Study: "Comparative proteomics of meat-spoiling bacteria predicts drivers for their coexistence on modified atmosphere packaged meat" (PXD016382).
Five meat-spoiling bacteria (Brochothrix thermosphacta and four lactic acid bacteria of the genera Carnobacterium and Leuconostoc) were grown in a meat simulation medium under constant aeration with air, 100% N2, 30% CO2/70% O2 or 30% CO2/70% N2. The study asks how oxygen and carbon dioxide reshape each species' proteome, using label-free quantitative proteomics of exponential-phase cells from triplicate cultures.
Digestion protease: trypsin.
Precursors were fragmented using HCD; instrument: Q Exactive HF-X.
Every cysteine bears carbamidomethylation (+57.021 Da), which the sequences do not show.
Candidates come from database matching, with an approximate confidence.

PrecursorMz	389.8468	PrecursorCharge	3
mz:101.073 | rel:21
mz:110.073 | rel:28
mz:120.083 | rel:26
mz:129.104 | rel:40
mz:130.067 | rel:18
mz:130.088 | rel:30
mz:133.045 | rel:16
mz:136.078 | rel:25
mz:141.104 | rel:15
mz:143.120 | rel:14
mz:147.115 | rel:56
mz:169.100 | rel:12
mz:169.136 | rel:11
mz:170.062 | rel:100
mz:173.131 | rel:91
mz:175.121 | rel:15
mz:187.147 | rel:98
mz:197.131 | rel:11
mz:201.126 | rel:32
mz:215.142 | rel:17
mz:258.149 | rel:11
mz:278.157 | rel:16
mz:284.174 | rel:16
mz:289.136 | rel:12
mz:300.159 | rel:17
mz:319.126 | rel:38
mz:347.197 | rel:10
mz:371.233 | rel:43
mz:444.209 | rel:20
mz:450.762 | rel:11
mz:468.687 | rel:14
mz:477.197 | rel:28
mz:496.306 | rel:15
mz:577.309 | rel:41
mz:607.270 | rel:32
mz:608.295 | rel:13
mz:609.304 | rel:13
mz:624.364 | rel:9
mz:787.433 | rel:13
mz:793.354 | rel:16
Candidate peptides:
1. TICWYCHK (prob. 99%)
Formula: C52H74N14O13S2; Error: +15.8 ppm; Bonds covered: 6 of 7; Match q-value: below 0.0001; Precursor neutral mass: 1166.519 Da
Interpreted peaks:
- immonium H, 110.073
- y1-H2O, 129.104
- y1-NH3, 130.088
- immonium C(cam), 133.045
- immonium Y, 136.078
- y1, 147.115
- a2, 187.147
- b2-H2O, 197.131
- b2, 215.142
- y2, 284.174
- y3, 444.209
- y6-NH3++, 468.687
- y6++, 477.197
- y4, 607.270
- y5, 793.354